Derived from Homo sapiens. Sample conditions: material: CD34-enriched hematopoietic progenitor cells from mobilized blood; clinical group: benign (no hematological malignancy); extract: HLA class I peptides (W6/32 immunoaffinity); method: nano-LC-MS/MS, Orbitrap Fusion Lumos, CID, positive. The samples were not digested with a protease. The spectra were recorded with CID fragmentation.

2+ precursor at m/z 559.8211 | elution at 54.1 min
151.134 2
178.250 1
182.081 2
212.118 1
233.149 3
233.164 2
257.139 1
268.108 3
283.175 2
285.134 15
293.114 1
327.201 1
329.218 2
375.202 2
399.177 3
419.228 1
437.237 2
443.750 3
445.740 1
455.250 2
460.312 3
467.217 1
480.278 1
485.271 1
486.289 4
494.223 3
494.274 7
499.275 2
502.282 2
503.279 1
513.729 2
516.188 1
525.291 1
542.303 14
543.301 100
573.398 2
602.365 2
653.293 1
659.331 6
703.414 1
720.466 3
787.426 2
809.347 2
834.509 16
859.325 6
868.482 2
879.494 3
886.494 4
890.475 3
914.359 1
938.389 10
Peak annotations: y2 (233.149); y4 (460.312); y5 (573.398); y6 (720.466); y7 (834.509); y8++ (486.289); b2 (285.134); b3 (399.177); b5 (659.331); b6 (787.426); b7 (886.494); b7++ (443.750); b8++ (494.274); b7-H2O (868.482); b8-H2O++ (485.271); a2 (257.139); internal KVT (329.218); internal NFI (375.202)
Sequence: FHNFIKVTL
Chance of being right: 0.99
PTMs: none | Elemental formula: C55H83N13O12 | Calculated monoisotopic mass: 1117.6284 Da | Mass error: -0.7 ppm | Measured neutral mass: 1117.628 Da | Residues the ladder does not order: none